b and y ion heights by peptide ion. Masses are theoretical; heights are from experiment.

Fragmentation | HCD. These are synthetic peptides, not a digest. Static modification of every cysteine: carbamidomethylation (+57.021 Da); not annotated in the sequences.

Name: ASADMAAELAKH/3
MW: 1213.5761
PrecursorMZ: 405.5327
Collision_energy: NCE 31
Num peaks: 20
156.077 100 y(1)
159.076 45 b(2)
234.650 3 y(4)++
284.172 17 y(2)
299.171 2 y(5)++
334.690 4 y(6)++
345.140 6 b(4)
355.209 20 y(3)
370.208 11 y(7)++
435.729 19 y(8)++
468.293 18 y(4)
476.181 5 b(5)
493.242 17 y(9)++
528.761 11 y(10)++
547.218 4 b(6)
597.336 18 y(5)
668.373 42 y(6)
739.410 42 y(7)
870.450 7 y(8)
985.477 7 y(9)

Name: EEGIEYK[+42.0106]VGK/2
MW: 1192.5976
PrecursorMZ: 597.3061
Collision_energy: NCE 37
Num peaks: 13
147.113 14 y(1)
204.134 71 y(2)
259.092 23 b(2)
303.203 82 y(3)
316.114 20 b(3)
429.198 2 b(4)
446.208 6 b(7)++
473.308 56 y(4)
636.372 78 y(5)
765.414 100 y(6)
878.498 9 y(7)
935.520 41 y(8)
1064.562 1 y(9)

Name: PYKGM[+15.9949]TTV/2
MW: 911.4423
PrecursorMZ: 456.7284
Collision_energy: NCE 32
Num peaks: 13
118.086 73 y(1)
219.134 100 y(2)
261.123 56 b(2)
320.182 5 y(3)
347.665 22 b(6)++
398.189 26 b(7)++
446.240 18 b(4)
524.238 6 y(5)
593.275 42 b(5)
652.333 53 y(6)
694.323 28 b(6)
795.371 23 b(7)
815.397 84 y(7)

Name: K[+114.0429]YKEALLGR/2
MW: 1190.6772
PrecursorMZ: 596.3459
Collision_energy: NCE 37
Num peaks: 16
175.119 17 y(1)
232.140 14 y(2)
345.224 12 y(3)
393.745 4 y(7)++
406.208 6 b(2)
458.309 11 y(4)
475.277 1 y(8)++
529.346 41 y(5)
534.303 2 b(3)
658.388 61 y(6)
663.346 4 b(4)
734.383 3 b(5)
786.483 100 y(7)
847.467 5 b(6)
949.547 62 y(8)
960.551 3 b(7)

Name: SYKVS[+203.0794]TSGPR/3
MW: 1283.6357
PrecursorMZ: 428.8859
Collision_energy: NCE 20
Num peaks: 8
208.616 2 y(4)++
251.103 28 b(2)
272.172 7 y(2)
329.193 21 y(3)
379.198 35 b(3)
478.266 100 b(4)
517.273 26 y(5)
517.777 19 y(8)++

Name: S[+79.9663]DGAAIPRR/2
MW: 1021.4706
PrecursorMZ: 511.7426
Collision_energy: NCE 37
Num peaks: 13
175.119 24 y(1)
271.182 5 y(4)++
283.033 1 b(2)
306.701 5 y(5)++
340.054 3 b(3)
342.219 5 y(6)++
370.730 100 y(7)++
411.091 1 b(4)
428.273 25 y(3)
541.357 5 y(4)
612.394 8 y(5)
683.431 3 y(6)
740.453 2 y(7)

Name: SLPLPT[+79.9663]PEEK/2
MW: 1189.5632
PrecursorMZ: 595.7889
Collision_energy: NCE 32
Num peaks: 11
147.113 4 y(1)
201.123 15 b(2)
276.155 6 y(2)
298.176 8 b(3)
390.662 29 y(6)++
411.260 1 b(4)
447.204 3 y(7)++
495.731 33 y(8)++
502.251 35 y(4)
780.318 100 y(6)
990.454 25 y(8)

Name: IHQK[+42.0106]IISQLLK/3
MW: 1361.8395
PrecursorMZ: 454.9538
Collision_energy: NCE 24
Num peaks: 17
147.113 7 y(1)
251.150 5 b(2)
260.197 5 y(2)
275.161 26 b(4)++
294.689 4 y(5)++
331.703 15 b(5)++
351.231 10 y(6)++
373.281 6 y(3)
379.209 5 b(3)
388.245 2 b(6)++
501.340 9 y(4)
549.314 74 b(4)
588.372 100 y(5)
662.398 50 b(5)
701.456 84 y(6)
775.482 2 b(6)
814.540 5 y(7)

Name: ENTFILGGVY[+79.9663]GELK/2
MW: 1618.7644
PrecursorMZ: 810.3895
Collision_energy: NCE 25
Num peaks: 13
147.113 15 y(1)
244.093 5 b(2)
260.197 4 y(2)
345.140 14 b(3)
492.209 12 b(4)
605.293 24 b(5)
718.377 12 b(6)
788.359 6 y(6)
845.380 26 y(7)
902.402 95 y(8)
1015.486 100 y(9)
1128.570 34 y(10)
1275.638 5 y(11)

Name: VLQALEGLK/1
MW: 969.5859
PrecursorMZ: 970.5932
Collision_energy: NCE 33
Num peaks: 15
147.113 14 y(1)
213.160 16 b(2)
260.197 5 y(2)
317.218 60 y(3)
341.218 77 b(3)
412.255 100 b(4)
446.261 70 y(4)
525.340 28 b(5)
559.345 59 y(5)
630.382 59 y(6)
654.382 20 b(6)
711.404 38 b(7)
758.441 27 y(7)
824.488 13 b(8)
871.525 14 y(8)

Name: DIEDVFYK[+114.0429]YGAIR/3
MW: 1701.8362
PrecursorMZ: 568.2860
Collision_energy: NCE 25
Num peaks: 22
175.119 11 y(1)
229.118 90 b(2)
288.203 8 y(2)
290.166 4 y(5)++
358.161 9 b(3)
359.240 10 y(3)
411.235 23 y(6)++
416.262 57 y(4)
473.188 16 b(4)
492.767 32 y(7)++
566.301 43 y(8)++
572.256 12 b(5)
579.325 85 y(5)
615.835 15 y(9)++
673.349 25 y(10)++
719.325 8 b(6)
737.870 100 y(11)++
821.463 30 y(6)
882.388 6 b(7)
984.526 34 y(7)
1124.526 5 b(8)
1131.595 20 y(8)

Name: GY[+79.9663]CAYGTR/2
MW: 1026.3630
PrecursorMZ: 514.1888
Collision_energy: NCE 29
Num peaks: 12
175.119 11 y(1)
276.167 8 y(2)
301.058 59 b(2)
333.188 74 y(3)
364.163 16 y(6)++
461.089 33 b(3)
485.678 2 y(7)++
496.251 93 y(4)
532.126 14 b(4)
567.289 86 y(5)
695.190 3 b(5)
727.319 100 y(6)